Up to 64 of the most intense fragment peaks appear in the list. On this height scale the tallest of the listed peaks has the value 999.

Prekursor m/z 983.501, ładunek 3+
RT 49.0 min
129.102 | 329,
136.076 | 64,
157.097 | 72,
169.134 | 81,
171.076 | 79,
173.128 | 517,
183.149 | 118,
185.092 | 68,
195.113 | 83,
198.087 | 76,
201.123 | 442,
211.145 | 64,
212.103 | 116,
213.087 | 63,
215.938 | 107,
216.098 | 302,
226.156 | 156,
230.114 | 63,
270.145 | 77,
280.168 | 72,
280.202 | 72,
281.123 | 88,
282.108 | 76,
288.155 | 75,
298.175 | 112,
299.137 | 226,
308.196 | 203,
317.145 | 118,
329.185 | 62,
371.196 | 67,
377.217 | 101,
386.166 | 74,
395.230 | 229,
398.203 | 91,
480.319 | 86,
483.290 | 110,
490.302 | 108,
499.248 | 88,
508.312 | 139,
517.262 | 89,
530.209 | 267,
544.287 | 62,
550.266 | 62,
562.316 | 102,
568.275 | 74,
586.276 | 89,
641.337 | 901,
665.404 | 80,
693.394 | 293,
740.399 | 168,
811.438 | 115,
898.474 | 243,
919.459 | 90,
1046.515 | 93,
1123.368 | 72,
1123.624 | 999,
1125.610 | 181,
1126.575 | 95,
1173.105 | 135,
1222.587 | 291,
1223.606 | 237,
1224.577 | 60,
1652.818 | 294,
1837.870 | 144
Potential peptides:
- SLSQTSPPISIGQPESTDPKSAVPGGTGPR | 90%
PTMs: none | Calculated mass: 2947.4887 Da | Explained intensity: 71% | Residues whose order the peaks leave open: S1-L2, Q4-T5, P7-I11, G12-Q13, P14-D18, P19-K20, G25-R30
Fragment ions:
- internal SP-CO, 157.097
- a2+, 173.128
- internal PI-CO, 183.149
- internal SP, 185.092
- internal PP, 195.113
- internal SQ-H2O, 198.087
- b2+, 201.123
- internal PI, 211.145
- internal PGG, 212.103
- internal DP, 213.087
- internal SQ, 216.098
- internal PK, 226.156
- internal QT, 230.114
- b3-H2O+, 270.145
- internal PIS-H2O, 280.168
- b3+, 288.155
- internal PIS, 298.175
- internal SQT-H2O, 299.137
- internal PPI, 308.196
- internal SQT, 317.145
- internal LSQ, 329.185
- internal SPPI, 395.230
- b4-H2O+, 398.203
- internal PKSAV, 483.290
- b5-H2O+, 499.248
- internal PPISI, 508.312
- b5+, 517.262
- internal PESTD, 530.209
- y6+, 544.287
- y12++, 562.316
- b6-H2O+, 586.276
- y7+, 641.337
- y8+, 740.399
- y9+, 811.438
- y10+, 898.474
- y19++, 919.459
- y12+, 1123.624
- y24++, 1173.105
- y17+, 1652.818

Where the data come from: The sample: material: conidial surface peptides (trypsin shaving); medium: potato dextrose agar. Proteins were digested with trypsin. Instrument | Q Exactive HF.